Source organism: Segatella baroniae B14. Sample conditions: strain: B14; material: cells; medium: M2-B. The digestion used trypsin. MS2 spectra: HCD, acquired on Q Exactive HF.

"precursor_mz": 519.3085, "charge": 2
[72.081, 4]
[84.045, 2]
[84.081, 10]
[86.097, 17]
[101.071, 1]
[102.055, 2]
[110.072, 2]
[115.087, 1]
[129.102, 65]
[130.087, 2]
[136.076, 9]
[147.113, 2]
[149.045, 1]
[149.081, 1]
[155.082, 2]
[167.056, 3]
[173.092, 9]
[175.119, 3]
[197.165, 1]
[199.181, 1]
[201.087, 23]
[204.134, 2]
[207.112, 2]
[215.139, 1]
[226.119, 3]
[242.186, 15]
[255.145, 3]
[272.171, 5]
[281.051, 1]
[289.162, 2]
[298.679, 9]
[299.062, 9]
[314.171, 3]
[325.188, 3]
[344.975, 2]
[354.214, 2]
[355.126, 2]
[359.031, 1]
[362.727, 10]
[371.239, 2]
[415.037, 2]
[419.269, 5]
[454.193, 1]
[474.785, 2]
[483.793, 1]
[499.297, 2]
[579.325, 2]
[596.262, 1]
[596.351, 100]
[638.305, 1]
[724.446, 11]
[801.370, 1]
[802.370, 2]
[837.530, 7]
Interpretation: AELKPQVPR
Reliability: very strong
Modified residues: none
Molecular formula: C46H80N14O13
Calculated monoisotopic mass: 1036.6029 Da
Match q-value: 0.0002
Protein match: Polyribonucleotide nucleotidyltransferase (pnp, D8DXI4)
Location: 546-554
Protein's organism: Segatella baroniae
Observed mass: 1036.602 Da
Order not shown by the fragments: none
Identified fragments: 72.081: imm(V) | 84.045: imm(E-H2O) | 84.081: imm(K-NH3) | 86.097: imm(L/I) | 101.071: imm(Q) | 102.055: imm(E) | 173.092: a2 | 175.119: y1 | 201.087: b2 | 226.119: internal PQ | 242.186: internal LK | 255.145: y2-NH3 | 272.171: y2 | 298.679: y5(2+) | 314.171: b3 | 325.188: b6-H2O(2+) | 354.214: y3-NH3 | 362.727: y6(2+) | 371.239: y3 | 419.269: y7(2+) | 474.785: y8-H2O(2+) | 483.793: y8(2+) | 499.297: y4 | 579.325: y5-NH3 | 596.351: y5 | 724.446: y6 | 837.530: y7